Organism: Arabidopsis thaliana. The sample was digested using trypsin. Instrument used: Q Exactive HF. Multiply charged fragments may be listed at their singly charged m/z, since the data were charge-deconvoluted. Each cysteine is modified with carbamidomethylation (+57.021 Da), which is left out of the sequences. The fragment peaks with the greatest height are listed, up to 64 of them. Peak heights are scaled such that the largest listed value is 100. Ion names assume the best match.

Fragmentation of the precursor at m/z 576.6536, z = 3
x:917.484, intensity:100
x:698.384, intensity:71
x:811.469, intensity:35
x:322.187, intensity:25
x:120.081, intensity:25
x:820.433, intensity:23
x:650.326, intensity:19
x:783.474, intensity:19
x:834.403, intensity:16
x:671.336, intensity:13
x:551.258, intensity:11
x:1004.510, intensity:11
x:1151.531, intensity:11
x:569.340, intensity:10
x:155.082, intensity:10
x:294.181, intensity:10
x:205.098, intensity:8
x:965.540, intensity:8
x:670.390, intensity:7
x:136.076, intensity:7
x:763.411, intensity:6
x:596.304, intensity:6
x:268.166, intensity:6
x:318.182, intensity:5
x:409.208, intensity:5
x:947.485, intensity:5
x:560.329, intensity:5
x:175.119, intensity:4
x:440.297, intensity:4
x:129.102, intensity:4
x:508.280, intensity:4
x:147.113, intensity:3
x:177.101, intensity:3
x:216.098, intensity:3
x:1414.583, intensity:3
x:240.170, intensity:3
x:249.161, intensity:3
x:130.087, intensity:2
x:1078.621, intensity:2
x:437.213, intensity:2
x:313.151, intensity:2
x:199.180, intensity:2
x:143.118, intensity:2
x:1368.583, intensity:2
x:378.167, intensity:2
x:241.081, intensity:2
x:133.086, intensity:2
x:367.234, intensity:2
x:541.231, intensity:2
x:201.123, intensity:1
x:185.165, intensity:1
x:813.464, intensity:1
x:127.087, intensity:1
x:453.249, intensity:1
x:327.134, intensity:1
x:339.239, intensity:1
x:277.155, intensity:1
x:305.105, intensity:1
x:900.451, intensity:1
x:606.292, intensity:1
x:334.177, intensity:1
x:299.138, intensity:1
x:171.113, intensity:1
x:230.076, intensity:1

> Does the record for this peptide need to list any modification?
The answer is no.

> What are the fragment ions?
175.12: y1
322.19: y2
437.21: y3
551.26: y4
650.33: y5
763.41: y6
820.43: y7
917.48: y8
440.30: b4
569.34: b5
698.38: b6
811.47: b7
965.54: b9
1078.62: b10
900.45: y8-NH3
127.09: b2-NH3 2+
670.39: a6
783.47: a7
143.12: LG-CO internal
155.08: PG internal
171.11: LG internal
230.08: ND internal
268.17: IPG internal
367.23: PGIV internal
596.30: PGIVND internal
120.08: F immonium

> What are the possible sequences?
1. RLGIEEIPGIVNDFR: 99%

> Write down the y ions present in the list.
y1, y2, y3, y4, y5, y6, y7 and y8.

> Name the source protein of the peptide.
12-oxophytodienoate reductase 1 (OPR1, Q8LAH7), residues 152 to 166.

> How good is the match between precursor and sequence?
The calculated m/z equals 576.6528; accordingly, the error equals +1.4 ppm.